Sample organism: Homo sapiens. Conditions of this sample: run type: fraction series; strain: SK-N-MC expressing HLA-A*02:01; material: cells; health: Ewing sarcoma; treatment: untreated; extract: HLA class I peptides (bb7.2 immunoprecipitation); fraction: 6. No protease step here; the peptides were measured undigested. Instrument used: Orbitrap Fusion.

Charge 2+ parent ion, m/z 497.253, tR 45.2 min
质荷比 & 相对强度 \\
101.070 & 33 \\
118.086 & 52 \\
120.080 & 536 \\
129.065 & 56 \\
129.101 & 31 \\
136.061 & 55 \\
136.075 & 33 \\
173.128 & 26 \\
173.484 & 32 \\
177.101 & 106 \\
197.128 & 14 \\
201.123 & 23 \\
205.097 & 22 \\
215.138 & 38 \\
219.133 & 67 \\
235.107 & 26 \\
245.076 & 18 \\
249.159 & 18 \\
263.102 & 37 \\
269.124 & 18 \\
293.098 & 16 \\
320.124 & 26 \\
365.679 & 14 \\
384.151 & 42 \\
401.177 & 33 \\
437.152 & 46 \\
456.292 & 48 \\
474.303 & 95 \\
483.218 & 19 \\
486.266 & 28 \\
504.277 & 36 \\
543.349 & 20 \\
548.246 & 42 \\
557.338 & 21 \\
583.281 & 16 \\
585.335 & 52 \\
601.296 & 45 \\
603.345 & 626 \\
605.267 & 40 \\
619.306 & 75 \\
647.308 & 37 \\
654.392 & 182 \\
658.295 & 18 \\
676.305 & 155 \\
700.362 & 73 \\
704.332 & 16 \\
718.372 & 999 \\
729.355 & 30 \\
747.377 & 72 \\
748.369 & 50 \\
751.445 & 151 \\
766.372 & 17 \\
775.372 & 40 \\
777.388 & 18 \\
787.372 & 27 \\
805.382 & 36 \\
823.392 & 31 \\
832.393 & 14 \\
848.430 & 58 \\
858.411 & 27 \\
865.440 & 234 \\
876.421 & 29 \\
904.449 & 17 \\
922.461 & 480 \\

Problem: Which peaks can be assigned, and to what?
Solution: 118.09 (y1+), 219.13 (y2+), 474.30 (y4+), 603.35 (y5+), 718.37 (y6+), 865.44 (y7+), 922.46 (y8+), 129.07 (b2+), 676.31 (b6+), 775.37 (b7+), 876.42 (b8+), 201.12 (y2-H2O+), 456.29 (y4-H2O+), 585.34 (y5-H2O+), 700.36 (y6-H2O+), 904.45 (y8-H2O+), 658.30 (b6-H2O+), 858.41 (b8-H2O+), 101.07 (a2+), 747.38 (a7+), 848.43 (a8+), 177.10 (GF-CO internal), 205.10 (GF internal), 235.11 (FD-CO internal), 245.08 (DE internal), 263.10 (FD internal), 320.12 (GFD internal), 401.18 (DER internal), 486.27 (ERVT internal), 548.25 (FDER internal), 120.08 (immonium F), 748.37 (a7+ isotope)

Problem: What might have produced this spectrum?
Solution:
  AGFDERVTV - 0.99

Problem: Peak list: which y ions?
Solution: y1, y2, y4, y5, y6, y7 and y8.

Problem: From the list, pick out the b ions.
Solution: b2, b6, b7 and b8.

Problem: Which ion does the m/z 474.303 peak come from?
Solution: m/z 474.303 is labelled y4+, which refers to the last 4 residues (RVTV), charge 1+.